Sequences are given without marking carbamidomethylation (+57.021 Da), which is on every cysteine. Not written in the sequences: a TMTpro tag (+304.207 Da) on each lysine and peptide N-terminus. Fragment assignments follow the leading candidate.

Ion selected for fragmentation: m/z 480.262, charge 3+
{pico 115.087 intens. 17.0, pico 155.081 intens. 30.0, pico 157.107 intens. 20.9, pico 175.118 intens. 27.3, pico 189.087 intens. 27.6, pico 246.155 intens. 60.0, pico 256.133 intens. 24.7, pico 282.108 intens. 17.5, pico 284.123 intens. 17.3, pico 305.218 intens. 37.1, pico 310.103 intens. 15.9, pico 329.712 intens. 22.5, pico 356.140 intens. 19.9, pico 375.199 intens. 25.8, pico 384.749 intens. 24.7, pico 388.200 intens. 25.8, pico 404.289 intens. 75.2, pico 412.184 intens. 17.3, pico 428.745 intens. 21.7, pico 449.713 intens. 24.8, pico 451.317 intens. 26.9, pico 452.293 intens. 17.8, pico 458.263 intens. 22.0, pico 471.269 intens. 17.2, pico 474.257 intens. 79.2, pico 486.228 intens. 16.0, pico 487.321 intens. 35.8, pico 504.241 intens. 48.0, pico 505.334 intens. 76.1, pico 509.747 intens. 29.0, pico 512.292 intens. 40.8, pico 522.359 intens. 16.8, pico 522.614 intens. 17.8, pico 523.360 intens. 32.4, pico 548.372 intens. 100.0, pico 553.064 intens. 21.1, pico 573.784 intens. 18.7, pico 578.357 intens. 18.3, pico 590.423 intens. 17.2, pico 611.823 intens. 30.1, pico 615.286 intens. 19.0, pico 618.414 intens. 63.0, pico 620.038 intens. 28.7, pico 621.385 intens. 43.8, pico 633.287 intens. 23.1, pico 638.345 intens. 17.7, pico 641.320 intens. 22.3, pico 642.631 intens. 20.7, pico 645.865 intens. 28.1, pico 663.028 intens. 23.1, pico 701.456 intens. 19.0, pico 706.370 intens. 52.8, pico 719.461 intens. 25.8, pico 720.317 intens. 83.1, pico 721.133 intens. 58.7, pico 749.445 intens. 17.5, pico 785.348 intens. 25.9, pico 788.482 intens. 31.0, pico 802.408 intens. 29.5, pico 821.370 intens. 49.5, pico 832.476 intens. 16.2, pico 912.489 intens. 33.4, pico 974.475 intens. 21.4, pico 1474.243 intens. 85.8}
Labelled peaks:
mz,ion
157.11,y1-H2O
175.12,y1
246.16,y2
375.20,y3
404.29,b1
474.26,precursor-H2O+++
486.23,y4-H2O
487.32,b2-H2O
504.24,y4
505.33,b2
509.75,y9-NH3++
590.42,a3
618.41,b3
633.29,y5
701.46,b4-H2O
719.46,b4
720.32,y6
788.48,b5-H2O
821.37,y7
Top candidate: VTLTSEEEAR (prob. 0.99)
Monoisotopic mass: 1437.7636 Da
Bond coverage: 9 of 9
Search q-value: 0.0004
Source protein: L-lactate dehydrogenase A chain (LDHA, P00338)
Location: 306-315
Taxon: Homo sapiens
Observed mass: 1437.764 Da

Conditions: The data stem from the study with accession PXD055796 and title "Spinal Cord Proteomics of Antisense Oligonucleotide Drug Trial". Organism: Homo sapiens. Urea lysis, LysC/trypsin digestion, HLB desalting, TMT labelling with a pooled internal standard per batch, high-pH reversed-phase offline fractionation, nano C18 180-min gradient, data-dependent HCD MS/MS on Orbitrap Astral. Sample details: run type: fraction series; material: spinal cord tissue; extract: high-pH reversed-phase peptide fraction; fraction: 55. Proteins were proteolysed with trypsin. MS2 spectra: HCD, acquired on Orbitrap Astral.